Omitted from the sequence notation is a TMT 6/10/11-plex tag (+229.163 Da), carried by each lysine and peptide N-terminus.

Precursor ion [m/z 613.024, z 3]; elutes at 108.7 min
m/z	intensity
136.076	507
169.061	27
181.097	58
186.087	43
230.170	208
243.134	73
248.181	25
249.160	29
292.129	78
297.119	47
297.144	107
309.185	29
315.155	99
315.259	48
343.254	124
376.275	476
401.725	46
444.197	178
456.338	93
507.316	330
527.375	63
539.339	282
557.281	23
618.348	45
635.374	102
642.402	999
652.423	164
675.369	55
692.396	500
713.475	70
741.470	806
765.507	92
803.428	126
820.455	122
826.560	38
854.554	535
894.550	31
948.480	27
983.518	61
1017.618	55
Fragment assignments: 136.076 (imm(Y)), 186.087 (int. QG), 230.170 (intact tag), 292.129 (int. YQ), 315.259 (a1), 343.254 (b1), 376.275 (y1), 456.338 (b2), 507.316 (y2), 527.375 (b3), 618.348 (y3-NH3), 635.374 (y3), 642.402 (b4), 675.369 (y4-NH3), 692.396 (y4), 713.475 (a5), 741.470 (b5), 803.428 (y5-NH3), 820.455 (y5), 826.560 (a6), 854.554 (b6), 983.518 (y6), 1017.618 (b7)
Putative peptide: IIADVLYQGQMK (0.90)
Monoisotopic mass: 1836.0585 Da
Protein: LD24355p (Dmel\CG3163, Q9W1C8)
Protein positions: 332-343
Taxon: Drosophila melanogaster
Measured neutral mass: 1836.050 Da

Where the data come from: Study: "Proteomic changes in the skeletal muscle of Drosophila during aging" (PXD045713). Sample origin: Drosophila melanogaster. Sample details: run type: fraction series; strain: w1118; material: thorax (skeletal muscle), male; mixed conditions: age 1 week and 8 weeks; fraction: 13. The proteins were cleaved with trypsin. Mass spectrometer Orbitrap Fusion, fragmentation HCD.